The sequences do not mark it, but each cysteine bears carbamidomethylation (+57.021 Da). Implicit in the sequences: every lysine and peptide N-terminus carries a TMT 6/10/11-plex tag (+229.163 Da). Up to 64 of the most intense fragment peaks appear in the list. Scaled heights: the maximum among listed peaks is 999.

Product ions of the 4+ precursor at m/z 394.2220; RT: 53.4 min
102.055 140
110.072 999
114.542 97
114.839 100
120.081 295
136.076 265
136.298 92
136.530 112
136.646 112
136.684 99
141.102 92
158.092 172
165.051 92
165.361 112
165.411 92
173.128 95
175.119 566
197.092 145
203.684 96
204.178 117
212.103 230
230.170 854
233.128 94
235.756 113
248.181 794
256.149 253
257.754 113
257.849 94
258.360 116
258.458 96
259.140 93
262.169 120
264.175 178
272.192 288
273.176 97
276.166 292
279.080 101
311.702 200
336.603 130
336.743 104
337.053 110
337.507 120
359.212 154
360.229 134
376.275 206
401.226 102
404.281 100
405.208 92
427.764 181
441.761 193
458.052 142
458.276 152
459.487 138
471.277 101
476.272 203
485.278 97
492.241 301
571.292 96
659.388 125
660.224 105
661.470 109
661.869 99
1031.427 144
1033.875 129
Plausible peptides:
1. RHVPYSLSETR [very strong, 99%]
Mods: only the fixed ones
Chemical formula: C66[13C]4H113N20[15N]O20
Calculated monoisotopic mass: 1572.8575 Da
Precursor error: +0.9 ppm
Cleavages seen: 9 of 10
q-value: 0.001
From protein: Protein canopy homolog 4 (Cnpy4, Q8BQ47)
Protein positions: 81-91
Species: Mus musculus
Neutral mass: 1572.859 Da
Annotation:
- y1, 175.119
- y2, 276.166
- y3, 405.208
- y4, 492.241
- b2^2, 262.169
- b3^2, 311.702
- b4^2, 360.229
- b5^2, 441.761
- b6^2, 485.278
- y1-17, 158.092
- y2-17, 259.140
- b6-18^2, 476.272
- imm(E), 102.055
- imm(H), 110.072
- imm(Y), 136.076
- tag ion, 230.170

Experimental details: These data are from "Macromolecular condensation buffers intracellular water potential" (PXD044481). Species sampled: Mus musculus. Sample conditions: material: primary lung fibroblasts; tmt channels: control, hypoosmotic, hyperosmotic, low temperature, high temperature (duplicates) mixed in one run. The proteins underwent trypsin digestion. Instrument: Q Exactive; fragmentation: HCD.